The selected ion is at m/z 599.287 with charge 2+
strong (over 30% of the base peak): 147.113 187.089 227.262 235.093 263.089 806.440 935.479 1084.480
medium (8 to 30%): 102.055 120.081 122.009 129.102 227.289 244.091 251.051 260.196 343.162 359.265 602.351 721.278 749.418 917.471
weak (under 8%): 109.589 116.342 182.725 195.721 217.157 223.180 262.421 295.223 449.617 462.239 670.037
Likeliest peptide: LC(+45.99)EGFNEVLK
Estimated confidence: very strong, 99%
Next best: none
PTMs: methylthio (MMTS) blocking on C2
Chemical formula: C52H84N12O16S2
Theoretical neutral mass: 1196.5570 Da
Bond coverage: 8 of 9
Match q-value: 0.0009
Protein match: Coiled-coil-helix-coiled-coil-helix domain-containing protein 2 (CHCHD2, Q9Y6H1)
Position in protein: 133-142
Neutral mass: 1196.559 Da
Annotated peaks:
imm(E)	102.055
imm(F)	120.081
y_1-H2O	129.102
y_1	147.113
a_2	235.093
int. NE	244.091
y_2	260.196
b_2	263.089
int. NEV	343.162
y_3	359.265
y_5	602.351
y_6	749.418
y_7	806.440
y_8-H2O	917.471
y_8	935.479
y_9	1084.480

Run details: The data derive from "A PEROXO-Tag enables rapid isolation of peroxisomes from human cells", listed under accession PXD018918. Sample species: Homo sapiens. The sample: strain: HEK293T; material: whole-cell lysate; extract: none (whole-cell digest); pool: Control-PEROXO and HA-PEROXO cells combined, high pH fractionated. Protein cleavage by trypsin. The spectra were recorded on Q Exactive HF-X.